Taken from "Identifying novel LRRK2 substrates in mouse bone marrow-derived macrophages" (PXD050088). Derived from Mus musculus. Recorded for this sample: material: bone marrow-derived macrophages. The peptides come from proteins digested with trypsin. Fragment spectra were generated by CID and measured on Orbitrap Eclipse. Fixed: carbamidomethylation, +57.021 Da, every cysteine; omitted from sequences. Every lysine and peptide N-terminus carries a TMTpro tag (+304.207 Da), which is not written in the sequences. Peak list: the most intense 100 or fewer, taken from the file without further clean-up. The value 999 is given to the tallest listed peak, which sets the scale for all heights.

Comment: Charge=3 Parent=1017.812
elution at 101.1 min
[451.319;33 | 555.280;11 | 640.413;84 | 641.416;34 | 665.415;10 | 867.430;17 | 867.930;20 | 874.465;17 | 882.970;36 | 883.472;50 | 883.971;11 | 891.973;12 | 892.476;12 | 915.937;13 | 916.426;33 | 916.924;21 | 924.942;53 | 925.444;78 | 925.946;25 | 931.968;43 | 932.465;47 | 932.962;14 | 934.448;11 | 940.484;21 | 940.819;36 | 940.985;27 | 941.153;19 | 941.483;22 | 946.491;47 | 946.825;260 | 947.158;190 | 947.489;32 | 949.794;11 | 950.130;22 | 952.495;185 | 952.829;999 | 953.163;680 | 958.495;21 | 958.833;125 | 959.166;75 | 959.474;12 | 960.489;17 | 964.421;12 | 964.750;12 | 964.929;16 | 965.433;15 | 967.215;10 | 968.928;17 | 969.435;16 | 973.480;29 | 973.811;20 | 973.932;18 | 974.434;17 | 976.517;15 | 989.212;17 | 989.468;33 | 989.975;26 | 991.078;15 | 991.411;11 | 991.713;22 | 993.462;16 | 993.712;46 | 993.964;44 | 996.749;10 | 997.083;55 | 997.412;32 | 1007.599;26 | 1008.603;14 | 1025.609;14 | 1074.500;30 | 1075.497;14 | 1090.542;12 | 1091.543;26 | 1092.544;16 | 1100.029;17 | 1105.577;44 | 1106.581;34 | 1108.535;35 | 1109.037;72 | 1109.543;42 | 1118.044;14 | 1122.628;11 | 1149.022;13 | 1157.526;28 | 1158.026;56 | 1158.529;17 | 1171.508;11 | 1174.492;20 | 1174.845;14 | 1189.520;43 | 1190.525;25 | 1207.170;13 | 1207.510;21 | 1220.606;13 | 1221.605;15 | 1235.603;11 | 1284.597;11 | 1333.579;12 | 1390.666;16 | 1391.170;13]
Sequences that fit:
  FRS(+79.97)PSDDGSGGIRDDGQLS(+79.97)PGVLVR - 80%
  FRSPS(+79.97)DDGSGGIRDDGQLS(+79.97)PGVLVR - 10%
From protein: Mitogen-activated protein kinase kinase kinase kinase 1 (Map4k1, P70218)
Residues: 401-425
Protein's organism: Mus musculus
Precursor neutral mass: 3050.414 Da
Peak identities, assuming the first: y6 = 640.413, y6 isotope = 641.416, b14-H3PO4++ = 867.430, b14-H3PO4++ isotope = 867.930, y18-H3PO4++ = 882.970, y18-H3PO4++ isotope = 883.472, y18-H3PO4++ 2nd isotope = 883.971, b14++ = 916.426, b14++ isotope = 916.924, b15-H3PO4++ = 924.942, b15-H3PO4++ isotope = 925.444, b15-H3PO4++ 2nd isotope = 925.946, y18++ = 931.968, y18++ isotope = 932.465, y18++ 2nd isotope = 932.962, y19-H3PO4++ = 940.484, y19-H3PO4++ isotope = 940.985, y19-H3PO4++ 2nd isotope = 941.483, b5 = 959.474, b15-H2O++ = 964.929, b15-H2O++ isotope = 965.433, b15++ = 973.932, b15++ isotope = 974.434, b6-H3PO4 = 976.517, y19++ = 989.468, y19++ isotope = 989.975, y10-H3PO4 = 1007.599, y10-H3PO4 isotope = 1008.603, b6 = 1074.500, b6 isotope = 1075.497, b7-H3PO4 = 1091.543, b7-H3PO4 isotope = 1092.544, y10 = 1105.577, y10 isotope = 1106.581, y11-H3PO4 = 1122.628, b19-H3PO4++ = 1157.526, b19-H3PO4++ isotope = 1158.026, b19-H3PO4++ 2nd isotope = 1158.529, b7-H2O = 1171.508, b7 = 1189.520, b7 isotope = 1190.525, y11 = 1220.606, y11 isotope = 1221.605, b9-H3PO4 = 1235.603, b9 = 1333.579